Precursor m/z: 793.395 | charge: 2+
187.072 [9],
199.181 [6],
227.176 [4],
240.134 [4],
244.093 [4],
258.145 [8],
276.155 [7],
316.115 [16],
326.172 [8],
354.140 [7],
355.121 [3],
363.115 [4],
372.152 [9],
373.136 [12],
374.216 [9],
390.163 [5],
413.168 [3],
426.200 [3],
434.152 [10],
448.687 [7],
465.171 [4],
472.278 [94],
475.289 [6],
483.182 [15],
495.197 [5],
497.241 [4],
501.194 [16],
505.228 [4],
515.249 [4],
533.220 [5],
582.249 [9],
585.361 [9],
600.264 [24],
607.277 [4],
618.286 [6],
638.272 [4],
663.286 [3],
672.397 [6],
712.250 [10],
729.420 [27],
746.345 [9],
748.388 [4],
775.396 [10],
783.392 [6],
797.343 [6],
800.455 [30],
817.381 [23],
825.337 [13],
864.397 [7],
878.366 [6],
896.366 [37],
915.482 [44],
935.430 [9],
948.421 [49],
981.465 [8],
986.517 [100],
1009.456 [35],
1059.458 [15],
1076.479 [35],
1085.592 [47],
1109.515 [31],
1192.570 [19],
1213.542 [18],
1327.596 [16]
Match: (+42.01)-SGEGQVADAGSLPVEK
Confidence in the match: 90%
Chemical formula: C66H108N18O27
Calculated mass: 1584.7631 Da
Share of listed intensity explained: 55%
Bond coverage: 12 of 15
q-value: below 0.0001
Protein: Eukaryotic translation initiation factor 3 subunit L (BN1205_020700, B9PFX5)
Location: 2-17
Taxon: Toxoplasma gondii
Neutral mass: 1584.775 Da
Stretches of unproven order: S1-G2, P13-V14, E15-K16
Identified fragments:
187.072 → b2
244.093 → int. GEG
258.145 → y2-H2O
276.155 → y2
316.115 → b3
326.172 → int. PVE
355.121 → b4-H2O
372.152 → int. GEGQ
373.136 → b4
472.278 → y4
483.182 → b5-H2O
501.194 → b5
582.249 → b6-H2O
585.361 → y5
600.264 → b6
672.397 → y6
729.420 → y7
800.455 → y8
896.366 → b10-H2O
915.482 → y9
986.517 → y10
1085.592 → y11

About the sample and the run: Species listed for the study: Homo sapiens and Toxoplasma gondii RH. Experimental condition: strain: RH AP2XII-1 mAID / AP2XI-2 mAID; material: infected human foreskin fibroblast cells; genotype: AP2XII-1 and AP2XI-2 conditional double knockdown (auxin-inducible degron); treatment: indole-3-acetic acid (AP2 depletion); time: 48 h; medium: DMEM with 10% fetal bovine serum. Proteins were proteolysed with trypsin. Recorded on Q Exactive HF.